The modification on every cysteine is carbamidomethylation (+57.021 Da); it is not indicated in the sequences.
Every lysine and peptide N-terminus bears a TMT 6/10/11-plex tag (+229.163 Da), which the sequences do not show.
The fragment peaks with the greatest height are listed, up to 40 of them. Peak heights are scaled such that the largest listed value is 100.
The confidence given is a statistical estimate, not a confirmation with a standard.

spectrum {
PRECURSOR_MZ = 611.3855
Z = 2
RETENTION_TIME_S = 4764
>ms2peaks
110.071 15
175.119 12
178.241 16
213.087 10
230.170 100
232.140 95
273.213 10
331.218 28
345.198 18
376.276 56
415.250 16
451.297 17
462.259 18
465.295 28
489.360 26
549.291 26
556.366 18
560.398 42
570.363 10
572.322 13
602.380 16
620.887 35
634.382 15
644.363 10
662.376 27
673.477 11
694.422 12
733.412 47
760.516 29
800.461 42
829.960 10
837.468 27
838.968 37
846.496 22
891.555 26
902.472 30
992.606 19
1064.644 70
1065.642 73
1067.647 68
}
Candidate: TMSIALK 99%
Chemical formula: C49[13C]8H102N10[15N]2O14S; Calculated mass: 1220.7568 Da; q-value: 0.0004; Protein's organism: Felis catus; Observed mass: 1220.756 Da
Peak labels:
376.276 y1
489.360 y2
560.398 y3
673.477 y4
760.516 y5
891.555 y6
331.218 b1
462.259 b2
549.291 b3
662.376 b4
733.412 b5
846.496 b6
644.363 b4-H2O
634.382 a4
602.380 p-H2O++
230.170 whole tag

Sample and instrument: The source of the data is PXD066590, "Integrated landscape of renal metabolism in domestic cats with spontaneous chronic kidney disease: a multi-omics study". Sample origin: Felis catus. Recorded for this sample: material: kidney medulla. Proteins were proteolysed with trypsin. Recorded on Orbitrap Fusion Lumos.